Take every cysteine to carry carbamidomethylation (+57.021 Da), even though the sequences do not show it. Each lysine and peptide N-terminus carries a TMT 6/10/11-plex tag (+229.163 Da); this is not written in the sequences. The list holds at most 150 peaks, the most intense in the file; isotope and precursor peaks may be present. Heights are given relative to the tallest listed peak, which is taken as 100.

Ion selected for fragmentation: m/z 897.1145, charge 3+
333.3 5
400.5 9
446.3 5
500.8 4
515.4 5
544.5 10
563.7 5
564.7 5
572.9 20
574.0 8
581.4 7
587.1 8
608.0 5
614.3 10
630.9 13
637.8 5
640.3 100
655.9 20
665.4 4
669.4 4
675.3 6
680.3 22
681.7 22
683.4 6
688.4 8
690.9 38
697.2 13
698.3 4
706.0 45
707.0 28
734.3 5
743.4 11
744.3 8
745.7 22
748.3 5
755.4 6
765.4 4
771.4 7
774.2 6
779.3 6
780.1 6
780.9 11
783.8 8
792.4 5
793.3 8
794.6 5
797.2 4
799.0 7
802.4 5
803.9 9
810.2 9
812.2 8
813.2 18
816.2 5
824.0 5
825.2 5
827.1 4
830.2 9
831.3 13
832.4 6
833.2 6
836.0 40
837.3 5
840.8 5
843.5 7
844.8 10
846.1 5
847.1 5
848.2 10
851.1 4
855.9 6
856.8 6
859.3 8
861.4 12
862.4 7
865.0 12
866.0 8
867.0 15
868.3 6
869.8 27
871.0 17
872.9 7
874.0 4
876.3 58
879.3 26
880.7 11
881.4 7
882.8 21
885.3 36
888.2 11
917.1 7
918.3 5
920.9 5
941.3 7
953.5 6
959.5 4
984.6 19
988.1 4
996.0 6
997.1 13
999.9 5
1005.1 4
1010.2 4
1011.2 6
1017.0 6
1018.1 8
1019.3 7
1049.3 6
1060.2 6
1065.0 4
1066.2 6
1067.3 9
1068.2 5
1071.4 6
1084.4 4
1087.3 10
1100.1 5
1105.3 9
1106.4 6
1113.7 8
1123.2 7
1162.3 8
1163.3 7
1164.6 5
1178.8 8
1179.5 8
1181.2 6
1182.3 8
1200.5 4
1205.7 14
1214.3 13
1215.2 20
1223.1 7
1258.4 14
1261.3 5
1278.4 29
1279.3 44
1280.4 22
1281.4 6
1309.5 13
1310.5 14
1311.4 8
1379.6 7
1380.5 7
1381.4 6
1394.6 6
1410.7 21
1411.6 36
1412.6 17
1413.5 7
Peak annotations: y3+ (333.3); y4+ (446.3); b3+ (515.4); b4+ (614.3); y6+ (680.3); b12++ (706.0); b5+ (743.4); y7+ (779.3); y18++ (836.0); y9+ (953.5); b9+ (1105.3); b9+ isotope (1106.4); b23++ (1178.8); b24++ (1214.3); b11+ (1309.5); y15+ (1379.6); y15+ isotope (1380.5); b12+ (1410.7)
Interpretation: ATLVESSTSGFTPGGGGSSVSM[+15.9949]IASR at M+1
ID confidence: tentative, 45%
Precursor neutral mass: 2688.322 Da (M+1 peak)

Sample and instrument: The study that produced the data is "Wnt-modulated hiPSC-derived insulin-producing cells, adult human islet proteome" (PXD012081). Organism: Homo sapiens. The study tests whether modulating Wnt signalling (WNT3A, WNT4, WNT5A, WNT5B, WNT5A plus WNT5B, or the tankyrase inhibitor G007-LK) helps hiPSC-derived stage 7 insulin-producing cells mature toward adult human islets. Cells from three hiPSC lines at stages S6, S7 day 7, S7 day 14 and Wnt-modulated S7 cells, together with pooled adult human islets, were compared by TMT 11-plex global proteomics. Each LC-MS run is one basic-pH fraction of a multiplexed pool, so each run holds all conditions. Sample conditions: run type: fraction series; material: hiPSC-derived pancreatic endocrine cells and adult pancreatic islets (mixed in TMT pool); extract: basic pH reversed-phase peptide fraction. The sample was digested using trypsin. MS instrument: Orbitrap Fusion | fragmentation: CID. Fragments were measured at unit resolution, so match them within 0.5 m/z.